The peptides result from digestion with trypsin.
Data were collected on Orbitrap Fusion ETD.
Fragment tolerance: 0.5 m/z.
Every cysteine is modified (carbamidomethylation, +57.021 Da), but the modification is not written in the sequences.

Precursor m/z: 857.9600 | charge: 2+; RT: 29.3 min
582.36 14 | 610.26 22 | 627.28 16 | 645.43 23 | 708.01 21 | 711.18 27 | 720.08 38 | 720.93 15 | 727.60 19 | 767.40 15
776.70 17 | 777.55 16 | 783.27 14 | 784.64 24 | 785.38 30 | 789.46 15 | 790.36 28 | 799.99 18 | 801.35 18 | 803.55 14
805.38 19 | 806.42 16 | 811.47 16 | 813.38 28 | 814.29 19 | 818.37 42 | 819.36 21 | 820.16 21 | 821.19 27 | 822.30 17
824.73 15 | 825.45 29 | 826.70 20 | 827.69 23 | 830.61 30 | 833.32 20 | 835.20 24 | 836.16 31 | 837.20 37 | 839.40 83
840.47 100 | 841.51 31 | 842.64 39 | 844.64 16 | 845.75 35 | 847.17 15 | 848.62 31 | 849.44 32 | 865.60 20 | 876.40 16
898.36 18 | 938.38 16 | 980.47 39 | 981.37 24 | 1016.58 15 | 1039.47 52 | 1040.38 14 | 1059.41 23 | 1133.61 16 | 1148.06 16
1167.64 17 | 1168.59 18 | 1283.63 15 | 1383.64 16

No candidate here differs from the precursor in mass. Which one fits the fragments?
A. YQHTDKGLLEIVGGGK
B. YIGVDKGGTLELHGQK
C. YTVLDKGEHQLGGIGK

Option B.

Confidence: very high, 99%
Interpreted peaks: y(5) = 582.36 | y(6) = 711.18 | y(14)^2 = 720.08 | b(8) = 790.36 | p-H2O^2 = 848.62 | y(10) = 1039.47 | y(10) 13C = 1040.38 | b(11) = 1133.61 | y(11) = 1167.64 | b(13) = 1383.64